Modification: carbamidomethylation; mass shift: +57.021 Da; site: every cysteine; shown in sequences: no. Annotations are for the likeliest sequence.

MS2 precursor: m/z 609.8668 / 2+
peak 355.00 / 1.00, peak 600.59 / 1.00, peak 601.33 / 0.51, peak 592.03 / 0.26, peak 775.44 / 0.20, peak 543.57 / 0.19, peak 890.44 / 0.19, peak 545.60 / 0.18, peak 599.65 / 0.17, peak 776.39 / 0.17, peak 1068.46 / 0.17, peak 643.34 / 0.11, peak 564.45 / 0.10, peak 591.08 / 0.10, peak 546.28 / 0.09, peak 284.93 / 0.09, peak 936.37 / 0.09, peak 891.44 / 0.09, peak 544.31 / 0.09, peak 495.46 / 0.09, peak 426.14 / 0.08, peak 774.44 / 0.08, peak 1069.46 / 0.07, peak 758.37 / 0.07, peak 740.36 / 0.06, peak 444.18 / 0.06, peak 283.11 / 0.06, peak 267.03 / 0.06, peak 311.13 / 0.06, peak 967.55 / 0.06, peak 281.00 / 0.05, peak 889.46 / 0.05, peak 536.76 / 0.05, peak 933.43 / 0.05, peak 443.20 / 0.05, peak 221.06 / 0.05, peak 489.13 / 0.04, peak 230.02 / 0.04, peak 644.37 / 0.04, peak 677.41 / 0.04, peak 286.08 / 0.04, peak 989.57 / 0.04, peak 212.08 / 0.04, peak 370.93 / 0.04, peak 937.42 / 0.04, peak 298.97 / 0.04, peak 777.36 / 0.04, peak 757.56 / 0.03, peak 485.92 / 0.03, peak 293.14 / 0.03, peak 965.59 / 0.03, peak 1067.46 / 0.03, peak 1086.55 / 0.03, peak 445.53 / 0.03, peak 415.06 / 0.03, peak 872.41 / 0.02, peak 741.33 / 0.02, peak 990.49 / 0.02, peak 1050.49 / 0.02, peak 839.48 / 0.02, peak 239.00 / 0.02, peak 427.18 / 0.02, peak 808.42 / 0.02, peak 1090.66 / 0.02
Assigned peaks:
283.11  y2
443.20  y3
643.34  y5
775.44  y6
890.44  y7
989.57  y8
495.46  y8^2
546.28  y9^2
230.02  b3
444.18  b5
677.41  b7
776.39  b8
936.37  b9
1068.46  b10
872.41  y7-H2O
212.08  b3-H2O
311.13  b4-H2O
1050.49  b10-H2O
600.59  precursor-H2O^2
644.37  y5+i
777.36  b8+i
891.44  y7+i
937.42  b9+i
990.49  y8+i
1069.46  b10+i
Top candidate: GATVDK(+4.03)TVCK(+4.03)K(+4.03) - 0.99
Modified residues: a SILAC label on K6, a SILAC label on K10 and a SILAC label on K11; Molecular formula: C50H79[2H]12N15O17S; Error: -0.1 ppm; Protein match: Pre-mRNA-processing-splicing factor 8 (PRPF8, Q6P2Q9); Position in protein: 764-774; Protein's organism: Homo sapiens

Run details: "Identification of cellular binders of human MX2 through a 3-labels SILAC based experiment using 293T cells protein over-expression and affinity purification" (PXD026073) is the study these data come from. The sample is from Homo sapiens. Sample conditions: strain: 293T; material: cell lysate; extract: streptavidin affinity purification. The protease used was trypsin. The instrument was LTQ Orbitrap Velos. The fragment scans are low resolution (about ±0.5 m/z).